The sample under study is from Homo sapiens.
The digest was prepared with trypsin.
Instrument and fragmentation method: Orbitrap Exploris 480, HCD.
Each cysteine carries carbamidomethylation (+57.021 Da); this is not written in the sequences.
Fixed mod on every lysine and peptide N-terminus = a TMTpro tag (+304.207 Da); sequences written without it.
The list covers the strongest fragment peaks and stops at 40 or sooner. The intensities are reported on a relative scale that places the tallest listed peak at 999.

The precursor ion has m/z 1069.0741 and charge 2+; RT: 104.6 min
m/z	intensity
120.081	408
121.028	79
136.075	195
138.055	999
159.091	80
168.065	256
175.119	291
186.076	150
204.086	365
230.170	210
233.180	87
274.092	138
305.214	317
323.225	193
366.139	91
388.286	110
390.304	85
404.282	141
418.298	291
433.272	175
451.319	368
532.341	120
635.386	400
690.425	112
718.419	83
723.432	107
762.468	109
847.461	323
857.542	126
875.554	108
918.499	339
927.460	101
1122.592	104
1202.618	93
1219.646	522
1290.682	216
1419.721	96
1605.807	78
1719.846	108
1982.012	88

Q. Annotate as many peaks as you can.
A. y11 = 1219.65, imm(F) = 120.08, y5 = 635.39, b5 = 918.50, b4 = 847.46, cleaved tag = 305.21, b1 = 418.30, y1 = 175.12, y12 = 1290.68, b2 = 532.34, a3 = 690.43, y15 = 1719.85, y10 = 1122.59, y13 = 1419.72, y11-NH3 = 1202.62, a1 = 390.30, b3 = 718.42, imm(W) = 159.09, y14 = 1605.81

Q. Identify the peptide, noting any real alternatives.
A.
#1 LNWEAPPGAFDSFLLR: 99%

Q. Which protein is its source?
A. Putative tenascin-XA (TNXA, Q16473), residues 161 to 176; the same sequence is also encoded elsewhere (other genes: 1).